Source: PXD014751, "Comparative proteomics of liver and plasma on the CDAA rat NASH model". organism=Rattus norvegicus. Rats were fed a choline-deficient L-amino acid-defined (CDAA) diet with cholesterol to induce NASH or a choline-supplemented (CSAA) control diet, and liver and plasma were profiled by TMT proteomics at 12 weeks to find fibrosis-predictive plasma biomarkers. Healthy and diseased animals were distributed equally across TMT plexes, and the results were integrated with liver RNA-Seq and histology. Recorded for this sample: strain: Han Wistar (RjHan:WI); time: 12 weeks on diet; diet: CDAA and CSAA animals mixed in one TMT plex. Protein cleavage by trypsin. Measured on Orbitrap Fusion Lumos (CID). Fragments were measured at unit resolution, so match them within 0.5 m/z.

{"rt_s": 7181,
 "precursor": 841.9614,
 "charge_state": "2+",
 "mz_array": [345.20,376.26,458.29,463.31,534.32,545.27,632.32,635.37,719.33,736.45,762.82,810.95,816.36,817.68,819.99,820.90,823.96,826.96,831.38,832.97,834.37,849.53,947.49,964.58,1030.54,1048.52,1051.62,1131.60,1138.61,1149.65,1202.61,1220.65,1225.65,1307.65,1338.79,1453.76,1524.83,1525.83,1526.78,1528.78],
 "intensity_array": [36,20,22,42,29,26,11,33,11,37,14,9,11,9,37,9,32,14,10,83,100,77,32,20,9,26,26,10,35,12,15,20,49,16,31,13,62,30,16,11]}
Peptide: [TMT6plex]-DLSSSDLTTASK[TMT6plex]
Probability correct: 99%
Mods: a TMT 6/10/11-plex tag on the N-terminus and a TMT 6/10/11-plex tag on K12; Elemental formula: C65[13C]8H125N15[15N]2O27; Monoisotopic mass: 1681.9140 Da; Matched intensity: 76%; Bond coverage: 11 of 11
Interpreted peaks:
376.26	y1
463.31	y2
534.32	y3
635.37	y4
736.45	y5
849.53	y6
964.58	y7
1051.62	y8
1138.61	y9
1225.65	y10
1338.79	y11
345.20	b1
458.29	b2
545.27	b3
632.32	b4
719.33	b5
834.37	b6
947.49	b7
1048.52	b8
1149.65	b9
1220.65	b10
1307.65	b11
816.36	b6-H2O
1030.54	b8-H2O
1131.60	b9-H2O
1202.61	b10-H2O
832.97	precursor-H2O²⁺